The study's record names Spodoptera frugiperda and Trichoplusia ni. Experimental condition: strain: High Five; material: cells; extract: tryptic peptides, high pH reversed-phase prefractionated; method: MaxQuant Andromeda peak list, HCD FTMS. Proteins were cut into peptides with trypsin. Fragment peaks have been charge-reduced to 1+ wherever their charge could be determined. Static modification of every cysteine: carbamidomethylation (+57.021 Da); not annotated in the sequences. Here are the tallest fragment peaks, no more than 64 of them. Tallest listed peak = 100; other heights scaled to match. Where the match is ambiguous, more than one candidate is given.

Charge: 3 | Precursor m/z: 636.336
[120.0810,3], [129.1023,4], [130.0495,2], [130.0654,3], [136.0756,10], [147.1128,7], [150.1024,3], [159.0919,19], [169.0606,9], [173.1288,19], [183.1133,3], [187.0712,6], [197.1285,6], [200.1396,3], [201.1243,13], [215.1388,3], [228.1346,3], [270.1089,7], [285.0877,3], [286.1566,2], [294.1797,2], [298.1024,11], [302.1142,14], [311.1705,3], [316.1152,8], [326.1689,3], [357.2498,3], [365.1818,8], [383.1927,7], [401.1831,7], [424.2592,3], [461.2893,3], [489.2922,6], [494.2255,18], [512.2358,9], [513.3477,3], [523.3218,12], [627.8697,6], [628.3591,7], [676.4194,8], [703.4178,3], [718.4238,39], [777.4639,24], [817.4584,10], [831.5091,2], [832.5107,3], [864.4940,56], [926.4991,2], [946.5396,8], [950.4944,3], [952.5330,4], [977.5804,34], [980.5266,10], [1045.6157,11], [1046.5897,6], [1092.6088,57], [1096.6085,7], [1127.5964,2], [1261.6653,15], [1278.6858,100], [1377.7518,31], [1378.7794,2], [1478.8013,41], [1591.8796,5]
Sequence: EGEITVWDLSTYRPLK
How sure: very strong, 99%
Formula: C87H135N21O27; Intensity explained: 72%; Bonds covered: 13 of 15; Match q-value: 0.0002; Protein: U3 small nucleolar RNA-associated protein 18 homolog (LOC113500680, A0A7E5WAX8); Order taken from the database: E1-G2, P14-L15
Peak assignments: y10 at 1278.6858; y9 at 1092.6088; y7 at 864.4940; y12 at 1478.8013; y8 at 977.5804; y11 at 1377.7518; y6 at 777.4639; immonium W at 159.0919; internal TV-CO at 173.1288; y10-NH3 at 1261.6653; internal WD at 302.1142; internal TV at 201.1243; b3-H2O at 298.1024; immonium Y at 136.0756; b2-H2O at 169.0606; b5-H2O at 512.2358; y5 at 676.4194; b3 at 316.1152; y1 at 147.1128; internal VWD at 401.1831; internal IT-H2O at 197.1285; b2 at 187.0712; y8++ at 489.2922; y13 at 1591.8796; y1-H2O at 129.1023; internal IT at 215.1388; y3 at 357.2498; y4 at 513.3477; internal TV-H2O at 183.1133; internal VW at 286.1566